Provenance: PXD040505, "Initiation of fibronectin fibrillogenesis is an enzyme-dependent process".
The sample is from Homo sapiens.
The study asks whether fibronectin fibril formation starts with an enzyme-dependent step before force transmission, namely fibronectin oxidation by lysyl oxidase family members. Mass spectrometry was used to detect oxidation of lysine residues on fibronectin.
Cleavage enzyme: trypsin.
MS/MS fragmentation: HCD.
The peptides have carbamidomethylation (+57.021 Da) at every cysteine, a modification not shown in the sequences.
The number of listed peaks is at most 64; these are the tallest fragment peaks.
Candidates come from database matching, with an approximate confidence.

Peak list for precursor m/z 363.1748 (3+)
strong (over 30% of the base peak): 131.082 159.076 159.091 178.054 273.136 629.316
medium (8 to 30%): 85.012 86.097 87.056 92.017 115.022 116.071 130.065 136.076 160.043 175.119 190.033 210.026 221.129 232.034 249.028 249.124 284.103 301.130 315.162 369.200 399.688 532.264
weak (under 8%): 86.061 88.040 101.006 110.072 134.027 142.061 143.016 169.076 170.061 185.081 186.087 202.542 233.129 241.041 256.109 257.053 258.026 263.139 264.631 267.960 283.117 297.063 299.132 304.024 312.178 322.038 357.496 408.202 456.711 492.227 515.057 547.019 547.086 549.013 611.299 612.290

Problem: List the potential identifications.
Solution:
* SANWPYGHR, very high

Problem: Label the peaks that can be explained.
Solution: 131.082: a2 | 629.316: y5 | 273.136: internal NW-CO | 159.091: imm W | 159.076: b2 | 369.200: y3 | 87.056: imm N | 532.264: y4 | 315.162: y5 2+ | 175.119: y1 | 399.688: y6-NH3 2+ | 136.076: imm Y | 301.130: internal NW | 408.202: y6 2+ | 456.711: y7-NH3 2+ | 110.072: imm H | 312.178: y2 | 492.227: y8-NH3 2+ | 612.290: y5-NH3 | 186.087: internal AN | 357.496: precursor-NH3 3+

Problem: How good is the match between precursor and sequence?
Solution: Against the calculated m/z of 363.1738, the error is +2.8 ppm.

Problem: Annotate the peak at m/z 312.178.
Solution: The signal at m/z 312.178 is annotated y2: the last 2 residues (HR), charge 1+.

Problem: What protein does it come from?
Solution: Lysyl oxidase homolog 3 (LOXL3, P58215), residues 567 to 575.

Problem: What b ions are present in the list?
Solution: b2.